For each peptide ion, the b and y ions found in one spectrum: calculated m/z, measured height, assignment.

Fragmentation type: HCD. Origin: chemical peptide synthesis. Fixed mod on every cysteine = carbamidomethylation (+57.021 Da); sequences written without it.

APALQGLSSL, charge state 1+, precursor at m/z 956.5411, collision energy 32
169.097 58 [b2]
219.134 7 [y2]
240.134 100 [b3]
306.166 8 [y3]
353.218 74 [b4]
481.277 92 [b5]
538.298 57 [b6]
604.330 22 [y6]
651.382 59 [b7]
717.414 13 [y7]
738.414 16 [b8]
825.446 10 [b9]
885.504 16 [y9]

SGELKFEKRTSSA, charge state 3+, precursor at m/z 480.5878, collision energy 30
145.061 37 [b2]
177.087 9 [y2]
274.103 23 [b3]
325.185 13 [y6(2+)]
387.187 5 [b4]
389.706 2 [y7(2+)]
460.248 1 [b8(2+)]
463.241 16 [y8(2+)]
521.268 9 [y5]
527.288 35 [y9(2+)]
538.298 3 [b9(2+)]
583.830 69 [y10(2+)]
588.822 4 [b10(2+)]
632.338 19 [b11(2+)]
648.351 53 [y11(2+)]
649.363 25 [y6]
662.351 3 [b6]
675.854 20 [b12(2+)]
676.862 100 [y12(2+)]
778.405 8 [y7]
791.393 3 [b7]
925.474 19 [y8]
1053.569 4 [y9]

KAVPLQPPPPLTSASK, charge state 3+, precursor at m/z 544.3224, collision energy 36
147.113 6 [y1]
234.145 6 [y2]
255.176 4 [b5(2+)]
299.208 32 [b3]
305.182 1 [y3]
319.205 9 [b6(2+)]
352.203 7 [y7(2+)]
367.732 5 [b7(2+)]
392.214 9 [y4]
396.261 37 [b4]
400.729 39 [y8(2+)]
449.256 37 [y9(2+)]
493.262 11 [y5]
497.782 19 [y10(2+)]
509.345 52 [b5]
606.346 7 [y6]
618.353 2 [y12(2+)]
620.377 15 [b12(2+)]
637.403 56 [b6]
703.398 46 [y7]
734.456 1 [b7]
800.451 100 [y8]
897.504 51 [y9]
994.557 47 [y10]

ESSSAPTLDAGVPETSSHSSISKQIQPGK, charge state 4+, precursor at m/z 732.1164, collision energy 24
217.082 3 [b2]
301.187 8 [y3]
462.183 6 [b5]
604.315 41 [y17(3+)]
637.337 1 [y18(3+)]
718.366 1 [y21(3+)]
756.061 1 [y22(3+)]
789.743 1 [y23(3+)]
792.921 5 [y15(2+)]
822.094 100 [y24(3+)]
845.773 8 [y25(3+)]
857.442 2 [y16(2+)]
888.395 2 [b9]
903.794 2 [y27(3+)]
905.968 99 [y17(2+)]
955.503 3 [y18(2+)]
984.013 13 [y19(2+)]
1016.453 10 [b11]
1019.532 3 [y20(2+)]
1077.045 6 [y21(2+)]
1115.521 2 [b12]
1133.587 3 [y22(2+)]

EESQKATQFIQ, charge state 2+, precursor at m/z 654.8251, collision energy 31
147.076 100 [y1]
259.092 7 [b2]
260.160 33 [y2]
407.229 5 [y3]
451.714 8 [b8(2+)]
474.183 3 [b4]
525.249 7 [b9(2+)]
535.287 1 [y4]
602.278 4 [b5]
673.315 7 [b6]
774.363 7 [b7]
835.467 4 [y7]
902.421 18 [b8]
1049.490 23 [b9]
1162.574 10 [b10]

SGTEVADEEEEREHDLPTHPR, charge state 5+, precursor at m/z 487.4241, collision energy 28
145.061 16 [b2]
175.119 9 [y1]
205.119 4 [y3(2+)]
246.108 11 [b3]
272.172 30 [y2]
304.169 42 [y5(2+)]
360.711 21 [y6(2+)]
375.151 11 [b4]
409.231 14 [y3]
419.886 3 [y10(3+)]
462.901 7 [y11(3+)]
474.219 11 [b5]
505.915 20 [y12(3+)]
510.278 13 [y4]
548.929 24 [y13(3+)]
591.943 22 [y14(3+)]
607.331 100 [y5]
629.326 7 [y10(2+)]
630.286 70 [y15(3+)]
653.965 79 [y16(3+)]
686.987 23 [y17(3+)]
693.847 10 [y11(2+)]
720.415 16 [y6]
730.002 7 [y18(3+)]
758.369 5 [y12(2+)]
822.890 10 [y13(2+)]
835.442 14 [y7]
887.411 9 [y14(2+)]
944.925 5 [y15(2+)]
980.443 7 [y16(2+)]

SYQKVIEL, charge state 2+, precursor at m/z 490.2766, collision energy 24
132.102 51 [y1]
251.103 44 [b2]
261.145 21 [y2]
365.229 6 [y6(2+)]
374.229 5 [y3]
379.161 9 [b3]
424.729 19 [b7(2+)]
446.761 7 [y7(2+)]
507.256 5 [b4]
601.392 23 [y5]
606.325 28 [b5]
719.409 68 [b6]
729.451 100 [y6]
848.451 72 [b7]

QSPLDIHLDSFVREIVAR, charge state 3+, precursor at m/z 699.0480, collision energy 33
175.119 17 [y1]
216.098 13 [b2]
246.156 2 [y2]
345.224 2 [y3]
458.309 5 [y4]
495.298 2 [y8(2+)]
538.814 55 [y9(2+)]
587.351 4 [y5]
596.328 20 [y10(2+)]
652.870 39 [y11(2+)]
721.399 100 [y12(2+)]
777.941 62 [y13(2+)]
835.455 51 [y14(2+)]
891.997 21 [y15(2+)]
940.523 97 [y16(2+)]
984.039 5 [y17(2+)]
1076.621 5 [y9]

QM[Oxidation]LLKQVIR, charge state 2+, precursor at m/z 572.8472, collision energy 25
175.119 60 [y1]
276.101 60 [b2]
387.271 20 [y3]
508.818 40 [y8(2+)]
515.330 60 [y4]
643.425 80 [y5]
756.509 60 [y6]
869.593 100 [y7]

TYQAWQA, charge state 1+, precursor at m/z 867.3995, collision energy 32
218.114 28 [y2]
265.118 40 [b2]
393.177 100 [b3]
404.193 20 [y3]
464.214 82 [b4]
650.293 26 [b5]
778.352 8 [b6]

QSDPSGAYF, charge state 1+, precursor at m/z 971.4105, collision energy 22
329.150 4 [y2]
428.178 6 [b4]
457.208 4 [y4]
515.210 18 [b5]
572.231 8 [b6]
641.293 100 [y6]
643.268 95 [b7]
756.320 25 [y7]
806.332 94 [b8]
843.352 3 [y8]

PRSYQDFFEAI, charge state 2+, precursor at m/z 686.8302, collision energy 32
132.102 36 [y1]
203.139 35 [y2]
254.161 5 [b2]
332.182 2 [y3]
374.175 31 [b6(2+)]
447.709 24 [b7(2+)]
504.257 4 [b4]
521.243 9 [b8(2+)]
585.764 13 [b9(2+)]
621.283 3 [b10(2+)]
632.315 20 [b5]
747.342 94 [b6]
894.410 100 [b7]
1041.479 42 [b8]
1170.521 54 [b9]
1241.559 15 [b10]